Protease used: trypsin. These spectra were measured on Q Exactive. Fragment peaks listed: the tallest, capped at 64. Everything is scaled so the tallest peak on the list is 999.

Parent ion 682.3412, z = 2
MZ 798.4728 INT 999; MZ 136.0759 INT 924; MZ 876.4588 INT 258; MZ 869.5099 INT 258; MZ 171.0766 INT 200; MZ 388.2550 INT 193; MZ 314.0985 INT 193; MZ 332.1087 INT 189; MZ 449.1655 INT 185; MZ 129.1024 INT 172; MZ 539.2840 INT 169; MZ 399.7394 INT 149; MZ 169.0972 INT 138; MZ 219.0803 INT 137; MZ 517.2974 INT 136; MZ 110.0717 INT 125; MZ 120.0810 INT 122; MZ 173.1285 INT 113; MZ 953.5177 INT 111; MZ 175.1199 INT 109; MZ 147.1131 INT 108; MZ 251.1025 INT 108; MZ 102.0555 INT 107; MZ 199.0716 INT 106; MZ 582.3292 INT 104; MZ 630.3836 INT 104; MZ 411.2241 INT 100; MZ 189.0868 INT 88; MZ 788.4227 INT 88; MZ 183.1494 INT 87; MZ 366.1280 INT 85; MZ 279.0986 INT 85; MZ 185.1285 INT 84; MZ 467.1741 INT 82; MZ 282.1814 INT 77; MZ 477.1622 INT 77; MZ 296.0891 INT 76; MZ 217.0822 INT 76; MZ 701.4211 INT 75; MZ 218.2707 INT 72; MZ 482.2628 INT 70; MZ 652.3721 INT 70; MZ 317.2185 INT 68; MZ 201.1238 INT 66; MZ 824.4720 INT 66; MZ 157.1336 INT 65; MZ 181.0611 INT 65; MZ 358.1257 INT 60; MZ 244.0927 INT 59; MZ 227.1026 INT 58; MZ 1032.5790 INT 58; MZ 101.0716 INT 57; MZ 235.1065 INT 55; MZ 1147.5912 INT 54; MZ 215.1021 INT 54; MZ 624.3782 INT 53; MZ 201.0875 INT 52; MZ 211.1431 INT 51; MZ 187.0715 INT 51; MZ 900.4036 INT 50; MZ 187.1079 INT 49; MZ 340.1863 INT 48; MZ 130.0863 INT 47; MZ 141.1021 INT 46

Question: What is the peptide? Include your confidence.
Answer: ESDYAPAIEAGIK
Assignment confidence: 0.99

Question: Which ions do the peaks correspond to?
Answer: a1 (102.0555) | y1-18 (129.1024) | y1-17 (130.0863) | imm(Y) (136.0759) | int(AP-28) (141.1021) | y1 (147.1131) | int(AI-28) (157.1336) | int(AP) (169.0972) | int(AI) (185.1285) | a2 (189.0868) | b2-18 (199.0716) | int(EA) (201.0875) | b2 (217.0822) | int(YA) (235.1065) | int(DY-28) (251.1025) | int(DY) (279.0986) | int(PAI) (282.1814) | b3-18 (314.0985) | y3 (317.2185) | b3 (332.1087) | int(SDY) (366.1280) | y4 (388.2550) | y8(2+) (399.7394) | int(PAIE) (411.2241) | b4-18 (477.1622) | int(PAIEA) (482.2628) | y5 (517.2974) | int(PAIEAG) (539.2840) | y6 (630.3836) | y7 (701.4211) | y8 (798.4728) | y9 (869.5099) | y10 (1032.5790) | y11 (1147.5912)

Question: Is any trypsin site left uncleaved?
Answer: Count: 0.

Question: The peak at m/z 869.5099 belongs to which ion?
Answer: The peak at m/z 869.5099 belongs to y9, i.e. the last 9 residues (APAIEAGIK), charge 1+.

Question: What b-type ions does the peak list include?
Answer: b2 and b3.